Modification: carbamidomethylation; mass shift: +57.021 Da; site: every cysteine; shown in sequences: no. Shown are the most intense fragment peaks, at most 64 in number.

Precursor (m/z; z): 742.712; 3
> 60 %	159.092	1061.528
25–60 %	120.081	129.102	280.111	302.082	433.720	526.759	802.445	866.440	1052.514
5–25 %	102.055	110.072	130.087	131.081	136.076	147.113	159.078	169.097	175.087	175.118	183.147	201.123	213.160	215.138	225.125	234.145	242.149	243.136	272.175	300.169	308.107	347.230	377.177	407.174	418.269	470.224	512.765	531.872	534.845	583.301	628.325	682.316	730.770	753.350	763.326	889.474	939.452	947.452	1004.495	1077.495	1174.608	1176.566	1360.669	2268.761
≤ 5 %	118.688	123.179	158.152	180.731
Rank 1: HKETGEALWIGDSPTWALSK
ID confidence: 99%
Other contenders: none close
Formula: C101H152N26O31 | Backbone bonds with an ion: 12 of 19 | Neutral mass: 2225.114 Da | Residues the ladder does not order: H1-E6, P14-W16
Interpreted peaks: [(147.113, "y1"), (234.145, "y2"), (347.230, "y3"), (418.269, "y4"), (802.445, "y7"), (889.474, "y8"), (1004.495, "y9"), (1061.528, "y10"), (1174.608, "y11"), (1360.669, "y12"), (682.316, "b6"), (753.350, "b7"), (377.177, "b7^2"), (866.440, "b8"), (433.720, "b8^2"), (1052.514, "b9"), (526.759, "b9^2"), (583.301, "b10^2"), (129.102, "y1-18"), (130.087, "y1-17"), (201.123, "y4-17^2"), (131.081, "int(TG-28)"), (159.078, "int(TG)"), (272.175, "int(LW-28)"), (300.169, "int(LW)"), (102.055, "E immonium"), (110.072, "H immonium"), (159.092, "W immonium")]

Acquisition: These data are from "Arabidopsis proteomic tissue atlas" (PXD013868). Sample origin: Arabidopsis thaliana. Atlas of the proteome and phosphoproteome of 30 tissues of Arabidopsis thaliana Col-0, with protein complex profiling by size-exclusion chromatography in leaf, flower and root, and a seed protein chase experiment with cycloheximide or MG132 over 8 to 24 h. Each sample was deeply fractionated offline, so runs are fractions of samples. Sample details: strain: Columbia-0; genotype: wild type. The protease here was trypsin. Spectra were acquired by HCD fragmentation; the instrument was Q Exactive HF.